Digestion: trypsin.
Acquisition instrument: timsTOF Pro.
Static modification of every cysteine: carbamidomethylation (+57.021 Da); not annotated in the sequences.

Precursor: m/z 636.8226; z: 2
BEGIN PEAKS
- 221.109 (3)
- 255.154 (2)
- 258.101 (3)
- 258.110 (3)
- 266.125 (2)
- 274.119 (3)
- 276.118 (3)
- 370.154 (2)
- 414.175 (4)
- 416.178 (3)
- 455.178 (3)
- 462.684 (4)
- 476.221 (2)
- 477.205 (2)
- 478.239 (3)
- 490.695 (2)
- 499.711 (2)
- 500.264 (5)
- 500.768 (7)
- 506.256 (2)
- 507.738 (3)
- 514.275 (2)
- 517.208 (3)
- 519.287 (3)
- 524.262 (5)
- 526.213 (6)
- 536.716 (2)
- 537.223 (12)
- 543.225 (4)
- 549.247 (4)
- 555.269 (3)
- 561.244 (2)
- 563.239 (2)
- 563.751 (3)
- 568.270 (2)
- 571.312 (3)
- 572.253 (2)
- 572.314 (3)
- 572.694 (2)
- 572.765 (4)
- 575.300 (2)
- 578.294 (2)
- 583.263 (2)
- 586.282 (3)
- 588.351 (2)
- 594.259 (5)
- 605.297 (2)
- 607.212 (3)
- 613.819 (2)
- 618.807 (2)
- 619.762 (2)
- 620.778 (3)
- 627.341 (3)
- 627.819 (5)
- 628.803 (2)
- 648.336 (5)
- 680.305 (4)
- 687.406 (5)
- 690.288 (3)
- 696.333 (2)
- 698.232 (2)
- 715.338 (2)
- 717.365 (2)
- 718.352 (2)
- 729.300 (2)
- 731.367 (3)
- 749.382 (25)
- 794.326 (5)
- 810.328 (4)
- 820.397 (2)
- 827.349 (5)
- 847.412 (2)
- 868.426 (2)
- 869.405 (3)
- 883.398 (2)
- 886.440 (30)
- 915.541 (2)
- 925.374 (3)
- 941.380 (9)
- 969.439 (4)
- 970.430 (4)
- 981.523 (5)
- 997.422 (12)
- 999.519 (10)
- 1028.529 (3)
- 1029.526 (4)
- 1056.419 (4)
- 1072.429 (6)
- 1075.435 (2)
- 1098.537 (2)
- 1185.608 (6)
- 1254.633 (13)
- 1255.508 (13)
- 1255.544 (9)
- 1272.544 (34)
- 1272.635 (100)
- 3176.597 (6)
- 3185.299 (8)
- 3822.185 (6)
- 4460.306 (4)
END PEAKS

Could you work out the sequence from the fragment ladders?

For precursor m/z 636.8226 and charge 2+: neutral mass 1271.631 Da.

Take water plus a proton (19.018) as the start and read the y series from the C-terminus:
y? 519.287: +500.269 = unidentified residues
y? 648.336: +129.049 = E
y? 749.382: +101.046 = T
y? 886.440: +137.058 = H
y? 999.519: +113.079 = L/I
y? 1185.608: +186.089 = W
Interval from the last y ion to the full peptide (MH+): 87.03 = S

From a start of one proton (1.007), the b ions read from the N-terminal end:
b2 274.119: +273.112 = a gap, perhaps C(+57.02) + L/I, or S + W
b4 524.262: +250.143 = a gap, perhaps H + L/I
b? 883.398: +359.136 = unidentified residues
b? 970.430: +87.032 = S
b? 1098.537: +128.107 = K
From the final b ion to the full peptide (MH+, water subtracted): 156.09 = R

Across the two ladders, b 883.398 to the complement of y 519.287: 129.04 = E

The sequence assigned to this spectrum is SWLHTEESKR, and its computed mass is 1271.626 Da. The masses do not tell L from I, so that choice is not read from the ladders.

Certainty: high, 99%
Annotation:
mz,ion
1272.64,precursor
886.44,y7
749.38,y6
999.52,y8
1185.61,y9
981.52,y8-H2O
500.26,y8++
627.82,precursor-H2O++
648.34,y5
524.26,b4
970.43,b8
519.29,y4
731.37,y6-H2O
869.41,y7-NH3
274.12,b2
883.40,b7
868.43,y7-H2O
1098.54,b9
506.26,b4-H2O